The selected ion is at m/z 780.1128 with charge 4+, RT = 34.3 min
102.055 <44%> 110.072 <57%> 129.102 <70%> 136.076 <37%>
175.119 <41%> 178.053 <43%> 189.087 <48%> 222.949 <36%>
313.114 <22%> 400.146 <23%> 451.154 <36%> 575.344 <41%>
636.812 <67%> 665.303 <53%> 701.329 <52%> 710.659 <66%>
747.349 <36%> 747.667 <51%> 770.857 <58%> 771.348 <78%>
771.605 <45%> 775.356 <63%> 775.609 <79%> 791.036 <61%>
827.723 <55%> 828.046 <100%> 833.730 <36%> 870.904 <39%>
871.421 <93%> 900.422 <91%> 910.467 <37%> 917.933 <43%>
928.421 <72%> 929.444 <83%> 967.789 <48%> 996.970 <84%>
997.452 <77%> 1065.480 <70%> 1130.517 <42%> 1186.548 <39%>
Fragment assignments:
* 175.119 = y1
* 636.812 = y11^2
* 701.329 = y12^2
* 870.904 = y15^2
* 928.421 = y16^2
* 996.970 = y17^2
* 1065.480 = y18^2
* 710.659 = y18^3
* 791.036 = y20^3
* 833.730 = y21^3
* 871.421 = y22^3
* 900.422 = y23^3
* 929.444 = y24^3
* 313.114 = b3-H2O
* 400.146 = b4-H2O
* 102.055 = a1
* 189.087 = a2
* 775.356 = precursor-H2O^4
* 775.609 = precursor-NH3^4
* 110.072 = immonium H
* 136.076 = immonium Y
Proposed sequence: ESNSSLQLQHHDTTHEAATYGSMRPYR via the M+1 peak
Probability correct: 0.90
Calculated mass: 3115.4166 Da | Protein: BTB/POZ domain-containing protein KCTD3 (KCTD3, Q9Y597) | Protein positions: 625-651 | Precursor neutral mass: 3116.422 Da (M+1 peak)

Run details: The sample was prepared from Homo sapiens. Conditions of this sample: material: liver tissue; method: LC-MS/MS, Q Exactive HF. Enzyme used for proteolysis: trypsin. Peptides were fragmented with HCD.